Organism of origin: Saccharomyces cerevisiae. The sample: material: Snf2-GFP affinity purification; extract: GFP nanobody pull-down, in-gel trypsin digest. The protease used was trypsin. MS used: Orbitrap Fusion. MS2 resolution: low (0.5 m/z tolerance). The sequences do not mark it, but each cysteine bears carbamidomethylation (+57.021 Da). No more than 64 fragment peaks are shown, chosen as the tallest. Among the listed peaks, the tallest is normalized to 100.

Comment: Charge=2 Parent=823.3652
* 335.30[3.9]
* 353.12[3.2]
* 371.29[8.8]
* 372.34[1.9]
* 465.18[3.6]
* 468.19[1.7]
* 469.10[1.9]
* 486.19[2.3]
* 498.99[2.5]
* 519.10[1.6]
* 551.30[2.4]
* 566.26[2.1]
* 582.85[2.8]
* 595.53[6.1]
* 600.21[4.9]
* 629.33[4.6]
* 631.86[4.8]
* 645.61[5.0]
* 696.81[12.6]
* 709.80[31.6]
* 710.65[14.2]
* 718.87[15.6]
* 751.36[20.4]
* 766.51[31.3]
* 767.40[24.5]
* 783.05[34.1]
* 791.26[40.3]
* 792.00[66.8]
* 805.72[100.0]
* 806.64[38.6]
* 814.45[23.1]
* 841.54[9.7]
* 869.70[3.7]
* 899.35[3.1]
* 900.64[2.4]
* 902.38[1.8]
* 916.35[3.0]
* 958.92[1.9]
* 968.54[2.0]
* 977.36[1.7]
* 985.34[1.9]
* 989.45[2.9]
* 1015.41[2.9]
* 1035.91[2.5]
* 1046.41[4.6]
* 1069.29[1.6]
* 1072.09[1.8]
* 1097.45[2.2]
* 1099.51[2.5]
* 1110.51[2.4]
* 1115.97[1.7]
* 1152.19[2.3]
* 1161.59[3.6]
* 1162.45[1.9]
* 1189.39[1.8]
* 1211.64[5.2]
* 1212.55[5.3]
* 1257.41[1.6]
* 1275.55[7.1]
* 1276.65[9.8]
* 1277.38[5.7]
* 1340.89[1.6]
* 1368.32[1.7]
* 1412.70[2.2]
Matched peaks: 371.29 = y3+; 486.19 = y4+; 600.21 = y5+; 989.45 = y8+; 766.51 = y12++; 899.35 = b7+; 1046.41 = b8+; 1275.55 = b10+; 1412.70 = b11+; 353.12 = y3-H2O+; 814.45 = prec-H2O++
Plausible peptides:
- NEQEREIM[+15.9949]NDHSK - high
Modified residues: oxidation on M8 | Formula: C64H104N22O27S | Precursor mass error: -0.2 ppm | Intensity explained: 15% | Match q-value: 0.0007 | From protein: SWI/SNF complex subunit SWI3 (SWI3, P32591)